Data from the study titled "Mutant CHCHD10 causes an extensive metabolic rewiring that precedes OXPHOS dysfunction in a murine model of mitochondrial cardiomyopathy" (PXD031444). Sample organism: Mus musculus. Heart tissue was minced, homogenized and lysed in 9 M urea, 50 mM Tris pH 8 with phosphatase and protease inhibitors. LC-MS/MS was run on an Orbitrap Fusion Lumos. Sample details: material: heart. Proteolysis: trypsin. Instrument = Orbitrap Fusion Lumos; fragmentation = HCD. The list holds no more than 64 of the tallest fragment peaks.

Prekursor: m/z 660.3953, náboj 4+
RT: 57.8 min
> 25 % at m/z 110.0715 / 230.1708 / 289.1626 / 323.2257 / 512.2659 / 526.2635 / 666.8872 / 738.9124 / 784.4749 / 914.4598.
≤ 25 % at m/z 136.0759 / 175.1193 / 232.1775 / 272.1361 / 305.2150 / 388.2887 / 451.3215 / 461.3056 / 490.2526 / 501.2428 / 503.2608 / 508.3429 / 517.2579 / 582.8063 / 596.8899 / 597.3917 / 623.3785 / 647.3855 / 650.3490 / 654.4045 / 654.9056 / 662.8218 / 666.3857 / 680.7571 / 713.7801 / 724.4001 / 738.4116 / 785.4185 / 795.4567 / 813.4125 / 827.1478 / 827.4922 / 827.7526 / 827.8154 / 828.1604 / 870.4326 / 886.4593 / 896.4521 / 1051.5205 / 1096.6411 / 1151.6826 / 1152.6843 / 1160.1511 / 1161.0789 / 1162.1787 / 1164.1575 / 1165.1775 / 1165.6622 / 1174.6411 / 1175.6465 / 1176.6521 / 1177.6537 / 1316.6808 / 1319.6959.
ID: (tmtpro)-GVWLK(tmtpro)N(deam)GK(tmtpro)ELVPDNR
Confidence in the match: 98%
Other possibilities: none
Mods: a TMTpro tag on the N-terminus, a TMTpro tag on K5, deamidation on N6 and a TMTpro tag on K8
Molecular formula: C101[13C]21H199N25[15N]6O32
Precursor mass error: +3.7 ppm
Explained intensity: 29%
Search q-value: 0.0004
Species: Mus musculus
Measured neutral mass: 2637.552 Da
Fragment assignments: 175.1193: y1 +R, 289.1626: y2 +N, 501.2428: y4 +PD, 666.3857: y9++, 461.3056: b2 +(tmtpro)-GV, 647.3855: b3 +W, 596.8899: b5++ +LK(tmtpro), 654.4045: b6++ +N(deam), 272.1361: y2-NH3, 305.2150: cleaved tag, 597.3917: b5++ isotope, 654.9056: b6++ isotope, 666.8872: y9++ isotope